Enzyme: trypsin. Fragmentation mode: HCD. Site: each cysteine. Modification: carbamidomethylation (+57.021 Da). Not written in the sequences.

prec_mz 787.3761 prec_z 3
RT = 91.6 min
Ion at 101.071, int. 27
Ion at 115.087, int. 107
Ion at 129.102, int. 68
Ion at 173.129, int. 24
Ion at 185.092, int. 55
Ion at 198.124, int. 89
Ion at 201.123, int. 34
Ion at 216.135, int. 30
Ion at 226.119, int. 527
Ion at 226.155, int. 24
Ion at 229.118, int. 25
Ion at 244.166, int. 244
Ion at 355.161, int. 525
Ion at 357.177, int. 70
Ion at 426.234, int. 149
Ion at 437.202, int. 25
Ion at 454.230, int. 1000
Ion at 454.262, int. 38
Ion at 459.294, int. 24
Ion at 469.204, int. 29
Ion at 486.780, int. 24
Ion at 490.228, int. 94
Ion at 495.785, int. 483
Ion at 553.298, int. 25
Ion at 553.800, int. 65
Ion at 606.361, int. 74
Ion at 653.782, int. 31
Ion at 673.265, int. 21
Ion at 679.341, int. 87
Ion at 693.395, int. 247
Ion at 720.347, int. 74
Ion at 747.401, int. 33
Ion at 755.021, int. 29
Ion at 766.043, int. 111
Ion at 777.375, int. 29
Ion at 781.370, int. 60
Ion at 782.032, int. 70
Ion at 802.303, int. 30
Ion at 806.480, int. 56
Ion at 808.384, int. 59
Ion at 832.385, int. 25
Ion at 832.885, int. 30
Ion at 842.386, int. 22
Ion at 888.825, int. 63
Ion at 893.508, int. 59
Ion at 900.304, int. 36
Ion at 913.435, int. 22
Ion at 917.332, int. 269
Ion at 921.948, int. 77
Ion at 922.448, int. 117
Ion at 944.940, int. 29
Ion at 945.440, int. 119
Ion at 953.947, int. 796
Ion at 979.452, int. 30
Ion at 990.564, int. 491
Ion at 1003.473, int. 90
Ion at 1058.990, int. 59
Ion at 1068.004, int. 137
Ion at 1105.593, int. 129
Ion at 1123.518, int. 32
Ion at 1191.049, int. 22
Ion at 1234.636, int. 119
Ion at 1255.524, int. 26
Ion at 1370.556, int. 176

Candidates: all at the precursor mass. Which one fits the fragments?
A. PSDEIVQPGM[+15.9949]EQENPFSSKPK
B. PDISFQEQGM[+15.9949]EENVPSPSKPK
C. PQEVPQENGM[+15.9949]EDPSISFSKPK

C, i.e. PQEVPQENGM[+15.9949]EDPSISFSKPK.

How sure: high, 99%
Peaks accounted for: 101.071 Q immonium; 129.102 y1-H2O; 173.129 int(SI-CO); 185.092 int(PS); 198.124 a2; 201.123 int(SI); 216.135 int(SK); 226.119 b2; 226.155 y2-H2O; 229.118 int(EV); 244.166 y2; 355.161 b3; 357.177 int(QEV); 426.234 a4; 437.202 b4-NH3; 454.230 b4; 459.294 y4; 469.204 int(PQEN); 486.780 y9-H2O(2+); 495.785 y9(2+); 553.298 y10(2+); 606.361 y5; 673.265 int(PQENGM[+15.9949]); 679.341 b6; 693.395 y6; 755.021 y20(3+); 766.043 precursor-CH4SO(3+); 781.370 precursor-H2O(3+); 806.480 y7; 808.384 b7; 832.385 y15-H2O(2+); 832.885 y15-NH3(2+); 893.508 y8; 921.948 y17-CH4SO(2+); 922.448 y17-CH4SO(2+) isotope; 944.940 y17-H2O(2+); 945.440 y17-NH3(2+); 953.947 y17(2+); 979.452 b9; 990.564 y9; 1003.473 y18(2+); 1058.990 b19(2+); 1068.004 y19(2+); 1105.593 y10; 1123.518 y20-NH3(2+); 1234.636 y11; 1255.524 b11; 1370.556 b12